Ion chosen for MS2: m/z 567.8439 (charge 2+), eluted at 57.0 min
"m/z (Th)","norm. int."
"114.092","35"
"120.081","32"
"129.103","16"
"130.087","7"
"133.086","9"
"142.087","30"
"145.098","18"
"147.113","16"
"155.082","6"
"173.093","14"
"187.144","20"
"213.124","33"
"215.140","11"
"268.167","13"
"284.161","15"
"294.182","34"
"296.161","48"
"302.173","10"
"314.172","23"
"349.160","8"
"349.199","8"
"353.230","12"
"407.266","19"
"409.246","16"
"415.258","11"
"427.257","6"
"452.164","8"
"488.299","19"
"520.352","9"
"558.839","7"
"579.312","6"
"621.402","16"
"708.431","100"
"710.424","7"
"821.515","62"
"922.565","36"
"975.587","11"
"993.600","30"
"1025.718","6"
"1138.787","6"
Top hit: [Acetyl]-VATLSTLLFK [0.99]
Mods: acetylation on the N-terminus
Theoretical neutral mass: 1133.6696 Da
Share of listed intensity explained: 90%
Residues the ladder does not order: none
Ion assignments: 114.092: a1; 120.081: imm. F; 129.103: y1-H2O; 130.087: y1-NH3; 142.087: b1; 145.098: AT-CO internal; 147.113: y1; 155.082: AT-H2O internal; 173.093: AT internal; 187.144: TL-CO internal; 213.124: b2; 215.140: TL internal; 284.161: TLS-H2O internal; 294.182: y2; 296.161: b3-H2O; 302.173: TLS internal; 314.172: b3; 407.266: y3; 409.246: b4-H2O; 415.258: LSTL internal; 427.257: b4; 488.299: y9-H2O++; 520.352: y4; 558.839: parent-H2O++; 621.402: y5; 708.431: y6; 821.515: y7; 922.565: y8; 975.587: y9-H2O; 993.600: y9

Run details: Sample source (organism): Homo sapiens. The sample was digested using trypsin. The fragments were produced by HCD.